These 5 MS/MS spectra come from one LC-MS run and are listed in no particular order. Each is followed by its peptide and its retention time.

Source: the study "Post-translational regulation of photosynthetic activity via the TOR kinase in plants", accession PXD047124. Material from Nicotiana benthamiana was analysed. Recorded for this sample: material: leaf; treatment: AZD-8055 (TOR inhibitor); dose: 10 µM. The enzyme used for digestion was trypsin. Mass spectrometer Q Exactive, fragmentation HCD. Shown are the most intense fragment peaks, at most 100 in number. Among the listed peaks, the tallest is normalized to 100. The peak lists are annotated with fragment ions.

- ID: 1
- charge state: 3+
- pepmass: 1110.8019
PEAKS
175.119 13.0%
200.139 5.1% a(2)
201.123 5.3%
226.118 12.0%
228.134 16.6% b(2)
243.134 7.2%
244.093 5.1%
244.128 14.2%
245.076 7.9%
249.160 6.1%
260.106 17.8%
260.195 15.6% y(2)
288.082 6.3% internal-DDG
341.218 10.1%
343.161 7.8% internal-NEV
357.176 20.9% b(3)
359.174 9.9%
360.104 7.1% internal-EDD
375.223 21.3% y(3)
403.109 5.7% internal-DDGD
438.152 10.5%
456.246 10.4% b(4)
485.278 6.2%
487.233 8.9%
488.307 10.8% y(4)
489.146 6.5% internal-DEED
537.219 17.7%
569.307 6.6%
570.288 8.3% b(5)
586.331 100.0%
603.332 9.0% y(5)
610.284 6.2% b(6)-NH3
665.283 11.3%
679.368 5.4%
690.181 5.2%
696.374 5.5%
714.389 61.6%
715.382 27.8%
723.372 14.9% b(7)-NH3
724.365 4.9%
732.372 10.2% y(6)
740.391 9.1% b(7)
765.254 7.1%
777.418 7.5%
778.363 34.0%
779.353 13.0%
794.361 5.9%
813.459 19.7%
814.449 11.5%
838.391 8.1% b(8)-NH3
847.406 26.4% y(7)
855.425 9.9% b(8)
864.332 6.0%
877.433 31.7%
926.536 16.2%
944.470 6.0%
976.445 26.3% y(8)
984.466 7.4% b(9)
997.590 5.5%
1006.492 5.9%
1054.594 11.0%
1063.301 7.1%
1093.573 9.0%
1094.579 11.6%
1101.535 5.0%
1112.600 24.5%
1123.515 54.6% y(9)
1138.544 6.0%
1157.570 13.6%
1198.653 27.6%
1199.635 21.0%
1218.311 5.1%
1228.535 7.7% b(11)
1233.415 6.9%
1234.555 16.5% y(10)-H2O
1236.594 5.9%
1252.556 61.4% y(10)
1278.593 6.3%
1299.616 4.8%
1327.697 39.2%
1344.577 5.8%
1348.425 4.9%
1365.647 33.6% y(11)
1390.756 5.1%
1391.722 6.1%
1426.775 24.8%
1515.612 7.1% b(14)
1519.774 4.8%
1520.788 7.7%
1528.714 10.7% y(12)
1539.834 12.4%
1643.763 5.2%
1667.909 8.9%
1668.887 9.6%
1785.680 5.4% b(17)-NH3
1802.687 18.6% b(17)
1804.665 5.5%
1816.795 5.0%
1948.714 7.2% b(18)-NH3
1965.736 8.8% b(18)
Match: LNEVNGLDEEDDGDGDDYIEFEDEDIDKI (99%)
RT (min): 44.3

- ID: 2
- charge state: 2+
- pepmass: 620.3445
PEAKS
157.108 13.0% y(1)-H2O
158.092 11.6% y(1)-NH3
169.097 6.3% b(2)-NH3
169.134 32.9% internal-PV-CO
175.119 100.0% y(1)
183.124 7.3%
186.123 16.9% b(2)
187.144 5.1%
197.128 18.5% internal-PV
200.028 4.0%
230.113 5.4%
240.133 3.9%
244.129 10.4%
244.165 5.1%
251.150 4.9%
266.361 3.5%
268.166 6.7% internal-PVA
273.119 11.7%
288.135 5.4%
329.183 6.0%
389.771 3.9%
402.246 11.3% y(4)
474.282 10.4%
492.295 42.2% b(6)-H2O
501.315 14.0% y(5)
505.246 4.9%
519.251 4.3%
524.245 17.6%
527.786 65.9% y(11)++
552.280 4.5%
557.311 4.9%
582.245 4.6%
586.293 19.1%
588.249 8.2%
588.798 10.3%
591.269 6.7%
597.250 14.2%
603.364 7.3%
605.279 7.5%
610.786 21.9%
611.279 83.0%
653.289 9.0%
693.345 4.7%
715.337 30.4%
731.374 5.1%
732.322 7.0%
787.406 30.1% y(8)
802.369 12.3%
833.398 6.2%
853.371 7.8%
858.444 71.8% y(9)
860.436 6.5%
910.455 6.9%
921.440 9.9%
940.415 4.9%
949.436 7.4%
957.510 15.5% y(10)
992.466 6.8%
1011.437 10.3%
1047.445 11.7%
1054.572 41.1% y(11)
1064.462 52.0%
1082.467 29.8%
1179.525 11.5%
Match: GKPVAGNDVGAVR (99%)
RT (min): 10.8

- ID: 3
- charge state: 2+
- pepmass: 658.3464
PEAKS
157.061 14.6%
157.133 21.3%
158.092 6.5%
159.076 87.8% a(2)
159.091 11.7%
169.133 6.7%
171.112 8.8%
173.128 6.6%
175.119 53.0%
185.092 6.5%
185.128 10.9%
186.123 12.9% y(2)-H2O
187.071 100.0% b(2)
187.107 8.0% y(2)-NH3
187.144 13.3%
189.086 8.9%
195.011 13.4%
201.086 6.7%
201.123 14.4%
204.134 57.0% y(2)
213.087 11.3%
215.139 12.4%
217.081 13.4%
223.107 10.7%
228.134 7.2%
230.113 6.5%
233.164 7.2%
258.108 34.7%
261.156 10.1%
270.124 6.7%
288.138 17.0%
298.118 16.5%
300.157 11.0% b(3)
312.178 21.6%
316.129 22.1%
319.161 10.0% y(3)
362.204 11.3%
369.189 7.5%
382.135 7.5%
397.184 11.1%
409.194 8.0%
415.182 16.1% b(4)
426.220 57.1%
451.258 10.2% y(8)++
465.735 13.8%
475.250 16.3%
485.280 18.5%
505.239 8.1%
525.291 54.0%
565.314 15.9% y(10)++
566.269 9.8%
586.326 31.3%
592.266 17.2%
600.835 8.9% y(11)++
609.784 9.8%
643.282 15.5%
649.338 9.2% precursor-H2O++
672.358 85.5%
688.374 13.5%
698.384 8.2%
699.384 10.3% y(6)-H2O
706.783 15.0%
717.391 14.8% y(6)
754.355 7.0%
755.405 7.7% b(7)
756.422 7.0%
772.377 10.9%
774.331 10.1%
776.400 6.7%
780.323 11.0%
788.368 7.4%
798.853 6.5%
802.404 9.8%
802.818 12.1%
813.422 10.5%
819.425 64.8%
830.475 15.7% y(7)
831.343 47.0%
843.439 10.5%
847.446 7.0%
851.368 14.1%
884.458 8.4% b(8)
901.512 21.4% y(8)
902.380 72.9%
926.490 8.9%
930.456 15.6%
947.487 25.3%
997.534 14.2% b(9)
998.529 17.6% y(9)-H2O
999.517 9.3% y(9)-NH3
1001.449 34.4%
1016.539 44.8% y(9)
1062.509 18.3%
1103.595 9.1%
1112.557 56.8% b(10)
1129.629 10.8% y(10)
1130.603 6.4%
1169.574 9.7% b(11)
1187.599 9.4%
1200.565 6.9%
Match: DALDAIRELDGK (99%)
RT (min): 32.0

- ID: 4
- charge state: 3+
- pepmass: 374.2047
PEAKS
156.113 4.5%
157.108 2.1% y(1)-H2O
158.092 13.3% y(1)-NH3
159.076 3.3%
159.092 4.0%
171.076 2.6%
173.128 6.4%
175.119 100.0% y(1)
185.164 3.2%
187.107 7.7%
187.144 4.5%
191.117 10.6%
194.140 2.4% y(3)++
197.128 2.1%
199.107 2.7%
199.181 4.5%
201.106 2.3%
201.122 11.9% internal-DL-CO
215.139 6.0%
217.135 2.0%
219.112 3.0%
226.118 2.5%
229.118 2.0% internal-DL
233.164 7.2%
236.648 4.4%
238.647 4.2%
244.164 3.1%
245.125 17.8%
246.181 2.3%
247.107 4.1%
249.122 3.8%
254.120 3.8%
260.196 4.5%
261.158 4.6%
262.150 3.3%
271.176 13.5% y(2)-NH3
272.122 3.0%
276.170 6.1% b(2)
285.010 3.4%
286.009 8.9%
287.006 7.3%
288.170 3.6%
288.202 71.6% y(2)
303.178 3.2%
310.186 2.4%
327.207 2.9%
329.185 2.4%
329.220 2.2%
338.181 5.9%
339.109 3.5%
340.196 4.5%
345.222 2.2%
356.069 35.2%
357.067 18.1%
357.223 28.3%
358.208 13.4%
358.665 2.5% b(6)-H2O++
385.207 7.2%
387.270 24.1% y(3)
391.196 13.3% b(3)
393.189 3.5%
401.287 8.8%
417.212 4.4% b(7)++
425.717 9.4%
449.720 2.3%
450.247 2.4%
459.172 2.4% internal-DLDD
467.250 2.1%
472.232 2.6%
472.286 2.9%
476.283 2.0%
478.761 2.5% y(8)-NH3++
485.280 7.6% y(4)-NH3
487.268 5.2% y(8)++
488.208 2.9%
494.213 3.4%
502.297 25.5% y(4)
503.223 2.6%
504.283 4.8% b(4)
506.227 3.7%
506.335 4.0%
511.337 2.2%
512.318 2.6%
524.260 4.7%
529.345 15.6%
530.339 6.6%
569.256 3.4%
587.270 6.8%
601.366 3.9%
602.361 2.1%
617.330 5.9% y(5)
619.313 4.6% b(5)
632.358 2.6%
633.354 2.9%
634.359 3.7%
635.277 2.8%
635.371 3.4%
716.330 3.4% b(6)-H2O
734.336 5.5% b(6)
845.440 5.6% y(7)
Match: FKDLDDVIR (99%)
RT (min): 22.7

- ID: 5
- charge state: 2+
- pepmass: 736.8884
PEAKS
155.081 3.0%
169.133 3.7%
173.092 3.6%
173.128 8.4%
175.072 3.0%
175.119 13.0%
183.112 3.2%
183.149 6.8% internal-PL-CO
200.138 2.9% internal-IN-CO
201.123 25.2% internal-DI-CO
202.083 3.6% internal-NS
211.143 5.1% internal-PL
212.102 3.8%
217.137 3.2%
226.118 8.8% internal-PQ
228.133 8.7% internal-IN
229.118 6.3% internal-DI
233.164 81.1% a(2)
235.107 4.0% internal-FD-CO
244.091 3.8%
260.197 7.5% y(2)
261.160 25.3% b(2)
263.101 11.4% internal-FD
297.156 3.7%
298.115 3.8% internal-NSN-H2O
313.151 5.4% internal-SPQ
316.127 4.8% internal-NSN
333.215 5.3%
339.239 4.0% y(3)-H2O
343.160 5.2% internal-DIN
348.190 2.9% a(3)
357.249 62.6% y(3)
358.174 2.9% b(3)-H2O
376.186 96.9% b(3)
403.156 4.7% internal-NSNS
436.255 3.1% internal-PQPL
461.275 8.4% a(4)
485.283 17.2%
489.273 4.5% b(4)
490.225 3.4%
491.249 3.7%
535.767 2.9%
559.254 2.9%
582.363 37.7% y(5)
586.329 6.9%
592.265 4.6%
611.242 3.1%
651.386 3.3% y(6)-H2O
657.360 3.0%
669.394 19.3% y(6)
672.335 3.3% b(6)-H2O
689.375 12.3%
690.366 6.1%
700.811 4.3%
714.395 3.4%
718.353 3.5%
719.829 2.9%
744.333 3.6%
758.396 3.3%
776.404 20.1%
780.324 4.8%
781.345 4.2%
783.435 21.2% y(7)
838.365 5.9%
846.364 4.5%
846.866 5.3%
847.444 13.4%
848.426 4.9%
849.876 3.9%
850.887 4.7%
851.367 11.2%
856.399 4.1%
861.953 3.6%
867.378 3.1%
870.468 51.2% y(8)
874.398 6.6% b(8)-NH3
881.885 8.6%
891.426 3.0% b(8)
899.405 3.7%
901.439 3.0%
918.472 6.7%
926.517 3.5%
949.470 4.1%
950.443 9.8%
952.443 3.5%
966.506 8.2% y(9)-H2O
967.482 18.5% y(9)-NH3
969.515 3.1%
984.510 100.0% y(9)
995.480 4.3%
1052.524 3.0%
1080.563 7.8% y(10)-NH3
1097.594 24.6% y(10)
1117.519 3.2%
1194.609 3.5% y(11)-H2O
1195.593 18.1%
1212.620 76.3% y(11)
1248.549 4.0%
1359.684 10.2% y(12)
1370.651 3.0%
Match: LFDINSNSPQPLK (99%)
RT (min): 28.9